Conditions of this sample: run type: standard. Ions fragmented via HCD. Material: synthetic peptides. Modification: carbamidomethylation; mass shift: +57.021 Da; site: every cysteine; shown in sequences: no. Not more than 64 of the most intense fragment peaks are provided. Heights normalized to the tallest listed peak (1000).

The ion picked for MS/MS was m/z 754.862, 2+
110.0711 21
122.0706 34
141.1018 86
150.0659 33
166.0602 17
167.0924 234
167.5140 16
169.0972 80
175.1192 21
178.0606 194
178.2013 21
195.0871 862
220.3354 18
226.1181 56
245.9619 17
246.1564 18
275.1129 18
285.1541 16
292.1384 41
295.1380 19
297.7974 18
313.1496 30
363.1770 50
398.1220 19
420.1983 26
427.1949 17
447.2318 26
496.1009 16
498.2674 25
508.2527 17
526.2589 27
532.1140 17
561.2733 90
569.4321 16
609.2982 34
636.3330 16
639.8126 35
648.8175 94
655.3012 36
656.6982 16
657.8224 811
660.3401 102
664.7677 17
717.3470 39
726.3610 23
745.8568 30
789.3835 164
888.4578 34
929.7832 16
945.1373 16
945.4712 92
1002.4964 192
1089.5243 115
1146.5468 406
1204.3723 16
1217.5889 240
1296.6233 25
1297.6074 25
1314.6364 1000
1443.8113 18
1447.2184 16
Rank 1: GHPAGSGGVEVNGGSAR
Probability: 99%
PTMs: none; Explained intensity: 87%; Bonds covered: 14 of 16; Stretches of unproven order: G13-S15
Fragment assignments: 110.0711 [imm(H)], 141.1018 [internal-PA-CO], 167.0924 [a2], 169.0972 [internal-PA], 175.1192 [y1], 195.0871 [b2], 226.1181 [internal-PAG], 246.1564 [y2], 292.1384 [b3], 313.1496 [internal-PAGS], 363.1770 [b4], 420.1983 [b5], 427.1949 [internal-PAGSGG], 447.2318 [y5], 561.2733 [y6], 609.2982 [y14++], 648.8175 [y15-H2O++], 657.8224 [y15++], 660.3401 [y7], 717.3470 [y16-H2O++], 726.3610 [y16++], 745.8568 [precursor-H2O++], 789.3835 [y8], 888.4578 [y9], 945.4712 [y10], 1002.4964 [y11], 1089.5243 [y12], 1146.5468 [y13], 1217.5889 [y14], 1296.6233 [y15-H2O], 1297.6074 [y15-NH3], 1314.6364 [y15]